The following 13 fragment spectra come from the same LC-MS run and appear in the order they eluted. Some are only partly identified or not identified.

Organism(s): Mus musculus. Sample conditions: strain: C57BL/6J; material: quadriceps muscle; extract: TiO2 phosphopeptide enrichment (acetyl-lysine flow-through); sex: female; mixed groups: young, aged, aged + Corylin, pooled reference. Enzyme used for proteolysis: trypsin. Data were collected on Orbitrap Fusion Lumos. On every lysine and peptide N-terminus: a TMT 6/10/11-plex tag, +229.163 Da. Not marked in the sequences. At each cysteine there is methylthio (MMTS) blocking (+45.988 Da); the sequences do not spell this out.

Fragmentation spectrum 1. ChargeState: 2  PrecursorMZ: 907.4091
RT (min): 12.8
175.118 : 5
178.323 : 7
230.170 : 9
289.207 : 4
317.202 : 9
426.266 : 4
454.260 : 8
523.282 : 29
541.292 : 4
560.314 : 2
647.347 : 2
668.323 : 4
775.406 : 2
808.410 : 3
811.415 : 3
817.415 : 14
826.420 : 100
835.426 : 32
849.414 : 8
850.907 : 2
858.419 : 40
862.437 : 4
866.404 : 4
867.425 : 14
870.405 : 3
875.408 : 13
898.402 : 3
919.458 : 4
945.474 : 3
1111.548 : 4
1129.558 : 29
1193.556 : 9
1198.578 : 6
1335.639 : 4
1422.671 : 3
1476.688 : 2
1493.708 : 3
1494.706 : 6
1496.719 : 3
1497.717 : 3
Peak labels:
175.118 y_1 +R
560.314 y_5
647.347 y_6 +S
775.406 y_7 +Q
862.437 y_8 +S
1193.556 y_11 +PSM(+15.99)
317.202 b_1 +S
454.260 b_2 +H
945.474 y_9-CH4SO
1129.558 y_11-CH4SO
523.282 b_3-H3PO4
289.207 a_1
426.266 a_2
858.419 precursor-H3PO4^2
875.408 precursor-CH4SO^2
898.402 precursor-H2O^2
230.170 tag ion
Possible sequences:
1. SHS(+79.97)PSM(+15.99)SQSGSQLR (0.95)
Modified residues: phosphorylation on S3 and oxidation on M6
Bond coverage: 8 of 13
Protein match: LIM domain only 7 (Lmo7, A0AAQ4VMW3)

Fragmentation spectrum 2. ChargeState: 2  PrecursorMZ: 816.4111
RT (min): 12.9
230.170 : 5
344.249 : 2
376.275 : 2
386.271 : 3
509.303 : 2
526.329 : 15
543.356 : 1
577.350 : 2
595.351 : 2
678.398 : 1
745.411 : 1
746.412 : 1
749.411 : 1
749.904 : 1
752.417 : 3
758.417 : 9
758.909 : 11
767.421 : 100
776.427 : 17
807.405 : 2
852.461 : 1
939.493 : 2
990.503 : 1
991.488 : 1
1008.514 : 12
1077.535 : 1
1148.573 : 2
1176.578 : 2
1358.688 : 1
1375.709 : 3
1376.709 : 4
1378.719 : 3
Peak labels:
376.275 y_1 +K
577.350 y_4 +GGS
678.398 y_5 +T
852.461 y_7 +SS
939.493 y_8 +S
386.271 b_1 +R
526.329 b_3-H2O
807.405 precursor-H2O^2
230.170 tag ion
Possible sequences:
1. RASCSSSTGGSK (0.90)
Modified residues: only the fixed ones
Bond coverage: 6 of 11
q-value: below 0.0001
Protein match: Glycogen [starch] synthase, muscle (Gys1, Q9Z1E4)

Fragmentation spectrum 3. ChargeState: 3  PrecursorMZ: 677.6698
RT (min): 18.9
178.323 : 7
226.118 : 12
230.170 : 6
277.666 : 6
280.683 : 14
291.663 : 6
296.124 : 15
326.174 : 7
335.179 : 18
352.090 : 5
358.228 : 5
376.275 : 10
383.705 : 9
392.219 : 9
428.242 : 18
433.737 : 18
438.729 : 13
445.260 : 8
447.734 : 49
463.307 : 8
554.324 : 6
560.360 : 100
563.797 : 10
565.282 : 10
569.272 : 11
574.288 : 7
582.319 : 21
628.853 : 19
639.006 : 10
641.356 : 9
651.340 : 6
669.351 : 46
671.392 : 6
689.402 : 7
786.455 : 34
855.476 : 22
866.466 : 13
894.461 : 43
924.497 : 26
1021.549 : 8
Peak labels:
376.275 y_1 +K
463.307 y_2 +S
560.360 y_3 +P
280.683 y_3^2
689.402 y_4 +E
786.455 y_5 +P
569.272 y_8^2 +PSS(+79.97)
358.228 b_1 +Q
445.260 b_2 +S
582.319 b_3 +H
291.663 b_3^2
669.351 b_4 +S
335.179 b_4^2
383.705 b_5^2 +P
894.461 b_6 +Q
447.734 b_6^2
671.392 y_4-H2O
855.476 y_6-H3PO4
651.340 b_4-H2O
326.174 b_4-H2O^2
438.729 b_6-H2O^2
574.288 b_9-H3PO4^2
554.324 a_3
641.356 a_4
866.466 a_6
226.118 int(PQ)
352.090 int(PSS(+79.97))
230.170 tag ion
Possible sequences:
1. QSHSPQPSS(+79.97)PEPSK (0.90)
2. QSHSPQPS(+79.97)SPEPSK (0.05)
Modified residues: phosphorylation on S9
Bond coverage: 11 of 13
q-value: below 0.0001
Protein match: Junctophilin-1 (Jph1, Q9ET80)

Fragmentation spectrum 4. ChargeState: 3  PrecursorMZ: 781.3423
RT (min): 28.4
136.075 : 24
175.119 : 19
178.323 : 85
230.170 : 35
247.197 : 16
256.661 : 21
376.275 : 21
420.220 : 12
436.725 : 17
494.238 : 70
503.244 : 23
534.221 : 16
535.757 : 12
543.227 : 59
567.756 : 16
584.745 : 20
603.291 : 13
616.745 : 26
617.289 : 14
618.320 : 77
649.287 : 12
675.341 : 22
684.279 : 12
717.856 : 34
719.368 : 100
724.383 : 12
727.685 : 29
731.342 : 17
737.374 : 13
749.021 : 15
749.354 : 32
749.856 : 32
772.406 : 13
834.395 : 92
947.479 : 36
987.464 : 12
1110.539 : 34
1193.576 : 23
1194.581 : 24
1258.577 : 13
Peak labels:
175.119 y_1 +R
420.220 y_4 +SAS
618.320 y_6 +PT
719.368 y_7 +T
834.395 y_8 +D
947.479 y_9 +L
1110.539 y_10 +Y
543.227 b_8^2
616.745 b_9^2 +M(+15.99)
1193.576 y_11-CH4SO
256.661 b_3-H3PO4^2
436.725 b_7-H3PO4^2
987.464 b_8-H3PO4
494.238 b_8-H3PO4^2
534.221 b_8-H2O^2
567.756 b_9-H3PO4^2
649.287 b_10-H3PO4^2
136.075 Y immonium
230.170 tag ion
1194.581 y_11-CH4SO isotope
Possible sequences:
1. RGS(+79.97)GSSEDM(+15.99)YLDTPTSASR (0.80)
2. RGSGSS(+79.97)EDM(+15.99)YLDTPTSASR (0.10)
3. RGSGS(+79.97)SEDM(+15.99)YLDTPTSASR (0.10)
Protein match: Protein phosphatase 1 regulatory subunit 3A (Ppp1r3a, Q99MR9)

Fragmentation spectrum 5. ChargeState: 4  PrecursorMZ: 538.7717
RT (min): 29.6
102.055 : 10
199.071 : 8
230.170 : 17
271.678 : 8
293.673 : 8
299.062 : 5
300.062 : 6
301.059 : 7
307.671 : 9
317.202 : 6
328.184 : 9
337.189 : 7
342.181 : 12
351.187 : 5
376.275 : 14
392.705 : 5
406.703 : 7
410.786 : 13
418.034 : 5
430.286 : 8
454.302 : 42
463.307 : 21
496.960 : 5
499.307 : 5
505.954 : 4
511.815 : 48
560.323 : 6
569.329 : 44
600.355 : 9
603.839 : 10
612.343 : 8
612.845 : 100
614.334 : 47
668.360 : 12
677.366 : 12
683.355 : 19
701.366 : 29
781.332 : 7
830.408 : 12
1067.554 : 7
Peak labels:
376.275 y_1 +K
463.307 y_2 +S
410.786 y_3^2 +K
454.302 y_4^2 +S
511.815 y_5^2 +D
569.329 y_6^2 +D
612.845 y_7^2 +S
677.366 y_8^2 +E
317.202 b_1 +S
430.286 b_2 +L
560.323 y_6-H2O^2
603.839 y_7-H2O^2
668.360 y_8-H2O^2
499.307 b_3-H3PO4
614.334 b_4-H3PO4
701.366 b_5-H3PO4
781.332 b_5-H2O
830.408 b_6-H3PO4
102.055 E immonium
230.170 tag ion
Possible sequences:
1. SLS(+79.97)DSESDDSKSK (0.98)
Modified residues: phosphorylation on S3
Bond coverage: 10 of 12
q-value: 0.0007
Protein match: Chromobox protein homolog 3 (Cbx3, P23198)

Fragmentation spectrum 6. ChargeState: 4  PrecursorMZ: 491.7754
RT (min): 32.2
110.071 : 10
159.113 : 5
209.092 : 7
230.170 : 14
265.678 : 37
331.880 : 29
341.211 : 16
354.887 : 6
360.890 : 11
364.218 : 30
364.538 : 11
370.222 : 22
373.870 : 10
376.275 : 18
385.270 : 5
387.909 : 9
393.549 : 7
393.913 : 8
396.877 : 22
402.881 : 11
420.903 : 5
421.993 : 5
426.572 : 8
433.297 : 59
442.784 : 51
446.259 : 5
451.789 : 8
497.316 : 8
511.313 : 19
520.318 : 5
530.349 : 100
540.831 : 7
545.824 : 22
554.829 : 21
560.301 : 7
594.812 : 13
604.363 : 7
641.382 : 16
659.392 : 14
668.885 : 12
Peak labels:
376.275 y_1 +K
433.297 y_2 +G
530.349 y_3 +P
265.678 y_3^2
659.392 y_4 +E
560.301 b_5^2
373.870 b_5^3
402.881 b_6^3 +S
641.382 y_4-H2O
385.270 b_3-H3PO4^2
442.784 b_4-H3PO4^2
511.313 b_5-H3PO4^2
554.829 b_6-H3PO4^2
594.812 b_6-H2O^2
604.363 b_7-H3PO4^2
668.885 b_8-H3PO4^2
110.071 H immonium
230.170 tag ion
Possible sequences:
1. KLS(+79.97)DHSVEPGK (0.99)
Modified residues: phosphorylation on S3
Bond coverage: 6 of 10
Protein match: Titin (Ttn, A2ASS6)

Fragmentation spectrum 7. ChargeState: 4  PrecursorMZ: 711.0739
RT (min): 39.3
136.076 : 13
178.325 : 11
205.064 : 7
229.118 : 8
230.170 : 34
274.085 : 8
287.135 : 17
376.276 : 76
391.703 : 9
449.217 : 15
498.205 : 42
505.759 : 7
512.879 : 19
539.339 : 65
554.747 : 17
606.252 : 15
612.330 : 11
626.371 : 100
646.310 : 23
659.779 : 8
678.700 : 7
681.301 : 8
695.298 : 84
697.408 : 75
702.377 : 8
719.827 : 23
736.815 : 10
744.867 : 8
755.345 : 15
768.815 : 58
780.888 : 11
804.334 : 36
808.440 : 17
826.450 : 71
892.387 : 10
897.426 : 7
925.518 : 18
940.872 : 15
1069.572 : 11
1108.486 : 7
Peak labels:
376.276 y_1 +K
539.339 y_2 +Y
626.371 y_3 +S
697.408 y_4 +A
826.450 y_5 +E
925.518 y_6 +V
1069.572 y_8 +GS
612.330 b_4
498.205 b_7^2 +S(+79.97)TD
1108.486 b_8 +L
554.747 b_8^2
808.440 y_5-H2O
391.703 b_6-H3PO4^2
897.426 b_7-H3PO4
449.217 b_7-H3PO4^2
505.759 b_8-H3PO4^2
229.118 int(DL)
136.076 Y immonium
230.170 tag ion
Possible sequences:
1. ASSHS(+79.97)TDLMEAMAMGSVEASYK (0.65)
2. ASSHST(+79.97)DLMEAMAMGSVEASYK (0.10)
3. ASS(+79.97)HSTDLMEAMAMGSVEASYK (0.05)
4. AS(+79.97)SHSTDLMEAMAMGSVEASYK (0.05)
Protein match: Isoform M1 of Pyruvate kinase PKM (Pkm, P52480-2)

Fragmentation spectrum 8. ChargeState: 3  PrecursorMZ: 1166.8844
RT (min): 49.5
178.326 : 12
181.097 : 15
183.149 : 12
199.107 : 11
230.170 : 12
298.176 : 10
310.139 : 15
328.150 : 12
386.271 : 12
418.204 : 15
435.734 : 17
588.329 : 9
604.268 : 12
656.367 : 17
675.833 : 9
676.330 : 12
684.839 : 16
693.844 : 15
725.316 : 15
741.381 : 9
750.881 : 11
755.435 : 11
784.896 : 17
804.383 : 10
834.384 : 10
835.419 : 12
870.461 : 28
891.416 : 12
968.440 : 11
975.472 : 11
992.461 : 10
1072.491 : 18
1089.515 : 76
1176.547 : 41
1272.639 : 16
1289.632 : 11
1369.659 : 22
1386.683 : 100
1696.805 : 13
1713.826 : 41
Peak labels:
418.204 y_3 +ERN
604.268 y_5 +GE
804.383 y_7 +SL
891.416 y_8 +S
992.461 y_9 +T
1089.515 y_10 +P
1176.547 y_11 +S
1289.632 y_12 +L
1386.683 y_13 +P
693.844 y_13^2
1713.826 y_16 +PTE
386.271 b_1 +R
968.440 b_6
1072.491 y_10-NH3
1369.659 y_13-NH3
684.839 y_13-H2O^2
1696.805 y_16-NH3
656.367 b_4-H3PO4
755.435 b_5-H3PO4
870.461 b_6-H3PO4
435.734 b_6-H3PO4^2
834.384 b_14-NH3^2
181.097 int(TP-H2O)
199.107 int(TP)
298.176 int(PLS)
310.139 int(PTE-H2O)
328.150 int(PTE)
230.170 tag ion
Possible sequences:
1. RSNS(+79.97)VDTGPSSSLSTPTEPLSPTSSLGEERN (0.45)
2. RS(+79.97)NSVDTGPSSSLSTPTEPLSPTSSLGEERN (0.40)
Protein match: Glycogen [starch] synthase, muscle (Gys1, Q9Z1E4)

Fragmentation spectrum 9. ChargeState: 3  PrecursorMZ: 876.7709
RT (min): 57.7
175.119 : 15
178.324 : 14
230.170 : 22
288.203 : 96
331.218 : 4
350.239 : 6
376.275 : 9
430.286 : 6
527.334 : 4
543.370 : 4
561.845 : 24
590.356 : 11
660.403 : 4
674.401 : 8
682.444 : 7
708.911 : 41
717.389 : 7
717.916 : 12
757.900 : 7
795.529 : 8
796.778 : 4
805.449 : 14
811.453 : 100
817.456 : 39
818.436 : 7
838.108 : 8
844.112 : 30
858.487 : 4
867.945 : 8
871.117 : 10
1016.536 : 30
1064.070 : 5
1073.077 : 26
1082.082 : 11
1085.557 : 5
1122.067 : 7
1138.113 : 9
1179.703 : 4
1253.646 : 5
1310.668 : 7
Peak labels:
175.119 y_1 +R
288.203 y_2 +I
717.389 y_7
818.436 y_8 +T
1016.536 y_10 +PT
331.218 b_1 +T
430.286 b_2 +V
543.370 b_3 +I
350.239 b_4^2 +R
527.334 b_8^2
1085.557 y_11-H3PO4
1253.646 y_13-H3PO4
1310.668 y_14-H3PO4
682.444 b_4-NH3
795.529 b_5-NH3
561.845 b_9-H3PO4^2
1179.703 b_10-H3PO4
590.356 b_10-H3PO4^2
674.401 b_12-H3PO4^2
757.900 b_13-H3PO4^2
1122.067 b_21-H3PO4^2
844.112 precursor-H3PO4^3
230.170 tag ion
Possible sequences:
1. TVIRLPSGS(+79.97)GPAS(+79.97)PTTGSAVDIR (0.90)
2. TVIRLPS(+79.97)GSGPAS(+79.97)PTTGSAVDIR (0.05)
Modified residues: phosphorylation on S9 and phosphorylation on S13
Bond coverage: 10 of 22
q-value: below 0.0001
Protein match: AHNAK nucleoprotein (Ahnak, E9Q616)

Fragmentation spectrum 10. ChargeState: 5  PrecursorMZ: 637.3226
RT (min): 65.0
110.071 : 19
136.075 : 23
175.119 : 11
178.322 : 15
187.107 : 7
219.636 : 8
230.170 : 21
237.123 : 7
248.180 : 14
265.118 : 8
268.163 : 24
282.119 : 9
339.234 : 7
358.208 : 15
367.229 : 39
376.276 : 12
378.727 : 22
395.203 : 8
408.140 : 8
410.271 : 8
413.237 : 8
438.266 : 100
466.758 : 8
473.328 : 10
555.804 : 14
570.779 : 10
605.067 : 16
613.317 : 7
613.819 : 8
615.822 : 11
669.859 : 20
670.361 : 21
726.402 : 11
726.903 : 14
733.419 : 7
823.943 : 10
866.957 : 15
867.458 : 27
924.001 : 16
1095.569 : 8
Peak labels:
175.119 y_1 +R
378.727 y_6^2
367.229 b_1 +H
438.266 b_2 +A
219.636 b_2^2
268.163 b_3^2 +P
733.419 b_5 +PT
570.779 b_8^2 +YED
413.237 y_7-H3PO4^2
555.804 y_10-H3PO4^2
613.317 y_11-H3PO4^2
669.859 y_12-H3PO4^2
726.402 y_13-H3PO4^2
866.957 y_16-H3PO4^2
358.208 b_5-H2O^2
339.234 a_1
410.271 a_2
237.123 int(TY-CO)
265.118 int(TY)
282.119 int(SGH)
395.203 int(ISGH)
408.140 int(YED)
110.071 H immonium
136.075 Y immonium
230.170 tag ion
613.819 y_11-H3PO4^2 isotope
670.361 y_12-H3PO4^2 isotope
726.903 y_13-H3PO4^2 isotope
867.458 y_16-H3PO4^2 isotope
Possible sequences:
1. HAPPTYEDVISGHILDVADS(+79.97)PTNLRR (0.98)
Modified residues: phosphorylation on S20
Bond coverage: 7 of 25
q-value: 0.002
Protein match: Xin actin-binding repeat-containing protein 2 (Xirp2, Q4U4S6)

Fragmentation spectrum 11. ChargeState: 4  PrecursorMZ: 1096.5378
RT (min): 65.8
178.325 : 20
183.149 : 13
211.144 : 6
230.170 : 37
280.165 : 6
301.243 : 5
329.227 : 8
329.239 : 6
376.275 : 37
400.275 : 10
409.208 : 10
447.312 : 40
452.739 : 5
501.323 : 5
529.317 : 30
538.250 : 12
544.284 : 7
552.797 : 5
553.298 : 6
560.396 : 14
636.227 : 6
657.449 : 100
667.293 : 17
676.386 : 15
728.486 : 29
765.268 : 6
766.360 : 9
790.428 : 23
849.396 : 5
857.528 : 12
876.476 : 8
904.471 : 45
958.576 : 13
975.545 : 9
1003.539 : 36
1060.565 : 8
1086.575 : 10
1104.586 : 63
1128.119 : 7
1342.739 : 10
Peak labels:
376.275 y_1 +K
447.312 y_2 +A
560.396 y_3 +L
657.449 y_4 +P
329.227 y_4^2
728.486 y_5 +A
857.528 y_6 +E
958.576 y_7 +T
1342.739 y_11
329.239 b_1 +V
400.275 b_2 +A
529.317 b_3 +E
676.386 b_4 +F
790.428 b_5 +N
904.471 b_6 +N
1003.539 b_7 +V
1104.586 b_8 +T
1086.575 b_8-H2O
301.243 a_1
501.323 a_3
876.476 a_6
975.545 a_7
183.149 int(PL-CO)
211.144 int(PL)
636.227 int(PLS(+79.97)EE)
765.268 int(PLS(+79.97)EEE)
230.170 tag ion
Possible sequences:
1. VAEFNNVTPLS(+79.97)EEEVTSVKDM(+15.99)S(+79.97)PSAETEAPLAK (0.30)
2. VAEFNNVTPLSEEEVTS(+79.97)VKDM(+15.99)S(+79.97)PSAETEAPLAK (0.30)
3. VAEFNNVTPLSEEEVT(+79.97)SVKDM(+15.99)S(+79.97)PSAETEAPLAK (0.15)
4. VAEFNNVTPLS(+79.97)EEEVTS(+79.97)VKDM(+15.99)SPSAETEAPLAK (0.05)
5. anything else (0.20)
Protein match: Microtubule-associated protein 4 (Map4, P27546)

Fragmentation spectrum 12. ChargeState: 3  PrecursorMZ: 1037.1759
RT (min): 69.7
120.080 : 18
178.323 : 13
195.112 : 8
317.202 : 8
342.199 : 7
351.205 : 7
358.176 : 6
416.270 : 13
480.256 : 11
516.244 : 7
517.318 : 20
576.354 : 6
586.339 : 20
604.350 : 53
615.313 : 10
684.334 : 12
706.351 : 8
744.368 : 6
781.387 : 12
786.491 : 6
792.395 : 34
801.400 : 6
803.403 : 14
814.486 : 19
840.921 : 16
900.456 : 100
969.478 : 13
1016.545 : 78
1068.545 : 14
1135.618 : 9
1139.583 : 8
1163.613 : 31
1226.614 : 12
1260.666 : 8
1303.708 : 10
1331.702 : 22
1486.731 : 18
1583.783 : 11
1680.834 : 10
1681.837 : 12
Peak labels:
480.256 y_4
706.351 y_6 +PE
803.403 y_7 +P
900.456 y_8 +P
317.202 b_1 +S
416.270 b_2 +V
517.318 b_3 +T
604.350 b_4 +S
814.486 b_6 +PI
1016.545 b_8 +SD
1163.613 b_9 +F
1260.666 b_10 +P
1331.702 b_11 +A
969.478 y_9-H3PO4
1068.545 y_10-H3PO4
1139.583 y_11-H3PO4
1226.614 y_12-H3PO4
1486.731 y_14-H3PO4
1583.783 y_15-H3PO4
792.395 y_15-H3PO4^2
1680.834 y_16-H3PO4
840.921 y_16-H3PO4^2
586.339 b_4-H2O
576.354 a_4
786.491 a_6
1135.618 a_9
1303.708 a_11
195.112 int(PP)
358.176 int(PPY)
516.244 int(PPYSA)
615.313 int(PPYSAV)
120.080 F immonium
1681.837 y_16-H3PO4 isotope
Possible sequences:
1. SVTSPISDFPAPPPYSAVS(+79.97)PPPEAFSR (0.99)
Modified residues: phosphorylation on S19
Bond coverage: 13 of 26
Protein match: Synaptopodin-2 (Synpo2, Q91YE8)

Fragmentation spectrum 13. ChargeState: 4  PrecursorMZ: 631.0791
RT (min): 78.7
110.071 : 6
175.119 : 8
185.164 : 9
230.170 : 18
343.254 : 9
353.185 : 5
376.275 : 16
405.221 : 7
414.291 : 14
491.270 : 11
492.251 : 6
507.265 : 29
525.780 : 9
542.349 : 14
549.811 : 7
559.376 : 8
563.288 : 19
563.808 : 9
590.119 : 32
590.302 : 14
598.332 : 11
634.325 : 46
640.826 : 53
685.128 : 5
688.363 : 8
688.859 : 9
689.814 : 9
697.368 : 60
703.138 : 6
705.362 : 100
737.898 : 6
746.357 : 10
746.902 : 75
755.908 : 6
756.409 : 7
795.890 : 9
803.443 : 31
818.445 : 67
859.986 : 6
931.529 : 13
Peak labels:
175.119 y_1 +R
491.270 y_9^2
689.814 y_12^2 +TES(+79.97)
746.357 y_13^2 +L
795.890 y_14^2 +V
492.251 b_2 +CL
563.288 b_3 +A
634.325 b_4 +A
705.362 b_5 +A
818.445 b_6 +L
931.529 b_7 +I
525.780 y_10-H3PO4^2
590.302 y_11-H3PO4^2
640.826 y_12-H3PO4^2
697.368 y_13-H3PO4^2
746.902 y_14-H3PO4^2
803.443 y_15-H3PO4^2
859.986 y_16-H3PO4^2
110.071 H immonium
230.170 tag ion
Possible sequences:
1. CLAAALIVLTES(+79.97)GRSAHQVAR (0.80)
2. CLAAALIVLTESGRS(+79.97)AHQVAR (0.20)
Protein match: Isoform M1 of Pyruvate kinase PKM (Pkm, P52480-2)